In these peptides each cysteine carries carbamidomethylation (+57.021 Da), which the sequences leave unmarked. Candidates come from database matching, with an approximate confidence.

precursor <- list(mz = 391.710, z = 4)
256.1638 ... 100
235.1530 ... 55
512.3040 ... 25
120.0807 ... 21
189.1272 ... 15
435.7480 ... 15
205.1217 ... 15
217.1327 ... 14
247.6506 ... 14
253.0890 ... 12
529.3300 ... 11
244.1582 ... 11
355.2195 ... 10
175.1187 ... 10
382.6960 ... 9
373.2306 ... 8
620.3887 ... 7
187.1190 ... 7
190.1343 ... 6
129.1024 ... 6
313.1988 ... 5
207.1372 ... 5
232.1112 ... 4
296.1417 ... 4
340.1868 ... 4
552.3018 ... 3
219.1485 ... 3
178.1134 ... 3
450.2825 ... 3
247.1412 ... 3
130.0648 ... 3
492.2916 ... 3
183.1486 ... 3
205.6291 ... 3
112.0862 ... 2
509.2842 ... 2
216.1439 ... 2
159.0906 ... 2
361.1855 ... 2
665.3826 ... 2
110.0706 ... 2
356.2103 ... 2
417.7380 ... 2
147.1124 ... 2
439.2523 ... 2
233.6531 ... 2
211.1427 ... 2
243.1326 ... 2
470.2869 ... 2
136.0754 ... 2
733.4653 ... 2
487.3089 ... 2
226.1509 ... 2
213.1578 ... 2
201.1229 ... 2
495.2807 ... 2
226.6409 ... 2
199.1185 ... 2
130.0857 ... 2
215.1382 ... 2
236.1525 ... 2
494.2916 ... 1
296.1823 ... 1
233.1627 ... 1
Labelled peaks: y1 +R 175.1187, y7^2+ 435.7480, y8^2+ +F 509.2842, b2 +VF 247.1412, b3 +N 361.1855, y4-17 552.3018, y5-17 665.3826, a2 219.1485, imm(H) 110.0706, imm(R-17) 112.0862, imm(F) 120.0807, imm(W) 159.0906
Sequences that fit:
  VFNWFSTLTRHR | high, 90%
PTMs: none; Chemical formula: C73H106N22O17; Neutral mass: 1562.811 Da

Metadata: The sample: run type: standard. Fragment ions were generated by HCD. Material: synthetic peptides.